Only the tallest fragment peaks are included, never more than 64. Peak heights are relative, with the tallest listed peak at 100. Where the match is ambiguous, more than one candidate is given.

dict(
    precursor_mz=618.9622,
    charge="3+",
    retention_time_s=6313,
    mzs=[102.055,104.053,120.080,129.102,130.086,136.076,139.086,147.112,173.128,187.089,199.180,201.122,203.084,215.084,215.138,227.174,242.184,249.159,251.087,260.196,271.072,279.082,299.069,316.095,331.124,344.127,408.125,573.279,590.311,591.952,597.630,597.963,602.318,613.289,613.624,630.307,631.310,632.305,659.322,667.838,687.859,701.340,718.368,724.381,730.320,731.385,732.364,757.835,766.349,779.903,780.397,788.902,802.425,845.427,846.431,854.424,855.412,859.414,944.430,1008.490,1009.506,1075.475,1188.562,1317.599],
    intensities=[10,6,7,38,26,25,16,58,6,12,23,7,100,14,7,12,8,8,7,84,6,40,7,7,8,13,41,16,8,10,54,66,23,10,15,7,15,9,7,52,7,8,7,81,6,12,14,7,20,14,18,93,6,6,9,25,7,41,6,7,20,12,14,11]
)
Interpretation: M(+15.99)MEIMTREVQTNDLK 90%; MM(+15.99)EIMTREVQTNDLK 10%
The peaks do not settle the modification site.
Modified residues: oxidation on M1
Calculated monoisotopic mass: 1853.8685 Da
Matched intensity: 61%
Measured neutral mass: 1853.865 Da
Residues whose order the peaks leave open: T6-V9, T11-D13
Marked peaks for the first candidate: {"imm. E": 102.06, "imm. M": 104.05, "y1-H2O": 129.10, "y1-NH3": 130.09, "y1": 147.11, "b2-CH4SO": 215.08, "y2-H2O": 242.18, "a2": 251.09, "y2": 260.20, "b2": 279.08, "int. TND": 331.12, "b3-CH4SO": 344.13, "b3": 408.13, "y5": 590.31, "p-CH4SO 3+": 597.63, "p-CH4SO 3+ isotope": 597.96, "y10 2+": 602.32, "p-NH3 3+": 613.29, "p-NH3 3+ isotope": 613.62, "y11-NH3 2+": 659.32, "y11 2+": 667.84, "y6-NH3": 701.34, "y6": 718.37, "y12 2+": 724.38, "y13-H2O 2+": 779.90, "y13 2+": 788.90, "y14 2+": 854.42}

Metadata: The sample under study is from Homo sapiens. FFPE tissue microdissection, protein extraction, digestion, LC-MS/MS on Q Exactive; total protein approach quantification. Experimental condition: material: colorectal tissue, microdissected cells (FFPE); clinical group: normal mucosa. Digestion: trypsin. Fragment ions were generated by HCD.